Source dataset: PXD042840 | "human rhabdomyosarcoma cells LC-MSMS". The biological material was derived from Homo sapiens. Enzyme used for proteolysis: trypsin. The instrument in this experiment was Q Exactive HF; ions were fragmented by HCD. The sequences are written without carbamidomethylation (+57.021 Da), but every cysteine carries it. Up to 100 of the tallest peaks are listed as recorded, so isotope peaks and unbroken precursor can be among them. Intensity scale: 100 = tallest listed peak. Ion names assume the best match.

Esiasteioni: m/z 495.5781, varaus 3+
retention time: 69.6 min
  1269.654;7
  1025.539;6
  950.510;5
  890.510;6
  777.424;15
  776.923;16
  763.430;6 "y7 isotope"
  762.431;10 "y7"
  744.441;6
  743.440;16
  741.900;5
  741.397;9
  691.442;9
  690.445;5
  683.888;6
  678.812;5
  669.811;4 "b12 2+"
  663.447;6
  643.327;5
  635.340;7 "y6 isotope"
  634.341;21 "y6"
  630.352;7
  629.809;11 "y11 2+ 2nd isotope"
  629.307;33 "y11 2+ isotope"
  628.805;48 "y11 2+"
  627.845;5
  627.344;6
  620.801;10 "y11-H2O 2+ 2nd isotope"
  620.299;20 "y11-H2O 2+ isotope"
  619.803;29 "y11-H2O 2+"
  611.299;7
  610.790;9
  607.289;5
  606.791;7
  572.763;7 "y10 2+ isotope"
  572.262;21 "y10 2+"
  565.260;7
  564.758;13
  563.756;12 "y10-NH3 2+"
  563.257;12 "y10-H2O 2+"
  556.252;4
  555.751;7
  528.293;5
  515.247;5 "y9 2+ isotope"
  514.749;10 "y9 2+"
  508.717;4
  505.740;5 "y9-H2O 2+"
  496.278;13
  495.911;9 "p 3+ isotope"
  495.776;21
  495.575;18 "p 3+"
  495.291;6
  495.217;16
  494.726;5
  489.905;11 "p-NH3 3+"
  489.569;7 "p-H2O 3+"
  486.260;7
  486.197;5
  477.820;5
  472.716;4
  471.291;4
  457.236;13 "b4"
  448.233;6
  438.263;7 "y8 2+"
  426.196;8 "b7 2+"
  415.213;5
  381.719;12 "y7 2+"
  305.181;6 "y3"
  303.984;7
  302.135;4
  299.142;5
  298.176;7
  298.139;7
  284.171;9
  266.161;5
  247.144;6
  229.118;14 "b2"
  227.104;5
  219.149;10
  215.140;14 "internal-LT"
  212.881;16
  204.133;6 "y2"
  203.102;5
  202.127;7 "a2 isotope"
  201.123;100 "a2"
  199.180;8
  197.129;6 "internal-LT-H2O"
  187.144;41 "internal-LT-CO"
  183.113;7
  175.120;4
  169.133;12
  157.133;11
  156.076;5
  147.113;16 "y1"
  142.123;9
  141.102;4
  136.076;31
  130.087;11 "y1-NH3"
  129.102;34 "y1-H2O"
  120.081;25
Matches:
  DLLDDLKSELTGK plus a calcium ion in place of two protons (+37.947 Da), site not determined | 0.90
Organism: Homo sapiens